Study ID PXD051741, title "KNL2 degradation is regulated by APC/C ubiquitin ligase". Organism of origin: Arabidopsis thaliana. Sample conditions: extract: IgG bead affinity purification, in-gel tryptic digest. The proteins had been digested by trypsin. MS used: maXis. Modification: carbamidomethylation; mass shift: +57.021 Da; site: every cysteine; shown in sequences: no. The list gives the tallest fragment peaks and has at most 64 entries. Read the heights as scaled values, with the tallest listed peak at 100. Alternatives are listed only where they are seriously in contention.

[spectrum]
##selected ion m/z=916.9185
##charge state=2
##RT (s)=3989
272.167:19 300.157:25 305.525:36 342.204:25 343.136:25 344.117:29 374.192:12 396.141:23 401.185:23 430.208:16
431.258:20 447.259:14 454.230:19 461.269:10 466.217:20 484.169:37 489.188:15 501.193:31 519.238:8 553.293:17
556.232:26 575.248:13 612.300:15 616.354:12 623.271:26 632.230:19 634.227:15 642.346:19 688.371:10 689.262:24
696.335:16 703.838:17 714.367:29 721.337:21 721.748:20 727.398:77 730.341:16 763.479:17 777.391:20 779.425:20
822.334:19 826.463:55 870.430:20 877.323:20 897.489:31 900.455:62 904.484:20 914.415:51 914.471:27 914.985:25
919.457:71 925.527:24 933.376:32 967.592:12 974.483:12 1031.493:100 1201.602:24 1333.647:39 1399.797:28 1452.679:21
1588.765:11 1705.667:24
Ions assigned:
272.167  y2
714.367  y6
900.455  y7
1031.493  y8
1201.602  y10
501.193  b4
632.230  b5
689.262  b6
933.376  b8
484.169  b4-NH3
430.208  internal QMGI
Peptide: DQEQMGIMWEELAPR - 99%
Elemental formula: C78H121N21O26S2; Mass error: -0.5 ppm; Backbone bonds with an ion: 7 of 14